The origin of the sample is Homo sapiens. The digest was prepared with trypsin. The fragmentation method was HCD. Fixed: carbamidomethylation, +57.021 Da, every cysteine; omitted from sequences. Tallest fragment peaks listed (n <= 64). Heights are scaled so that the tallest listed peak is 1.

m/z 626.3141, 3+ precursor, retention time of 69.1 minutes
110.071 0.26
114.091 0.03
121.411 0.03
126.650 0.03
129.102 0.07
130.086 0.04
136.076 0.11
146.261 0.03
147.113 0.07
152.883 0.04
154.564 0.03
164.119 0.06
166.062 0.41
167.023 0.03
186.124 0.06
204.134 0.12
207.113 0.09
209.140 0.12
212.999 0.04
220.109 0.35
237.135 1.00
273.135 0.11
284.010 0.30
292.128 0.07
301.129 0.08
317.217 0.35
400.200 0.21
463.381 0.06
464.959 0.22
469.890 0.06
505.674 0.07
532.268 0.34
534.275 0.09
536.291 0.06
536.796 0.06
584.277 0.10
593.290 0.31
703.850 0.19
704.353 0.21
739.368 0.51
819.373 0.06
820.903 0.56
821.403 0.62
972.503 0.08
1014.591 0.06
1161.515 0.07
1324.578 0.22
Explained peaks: [(110.071, "imm(H)"), (129.102, "y1-H2O"), (130.086, "y1-NH3"), (136.076, "imm(Y)"), (147.113, "y1"), (186.124, "y2-H2O"), (204.134, "y2"), (209.140, "a2"), (237.135, "b2"), (273.135, "int HY-CO"), (292.128, "int YAG"), (301.129, "int HY"), (317.217, "y3"), (400.200, "b3"), (536.291, "y10++"), (536.796, "y10++ isotope"), (593.290, "y16+++"), (703.850, "y13++"), (704.353, "y13++ isotope"), (739.368, "y14++"), (820.903, "y15++"), (821.403, "y15++ isotope"), (972.503, "y9")]
Best match: VHYAGYN[Deamidated]VTRPEGDLGK
Confidence: 99%
PTMs: deamidation on N7 | Calculated monoisotopic mass: 1875.9115 Da | Error: +4.8 ppm | Cleavages seen: 9 of 16 | Protein: Beta-1,4-galactosyltransferase 6 (B4GALT6, Q9UBX8) | Organism: Homo sapiens | Order taken from the database: G5-N7, T9-D14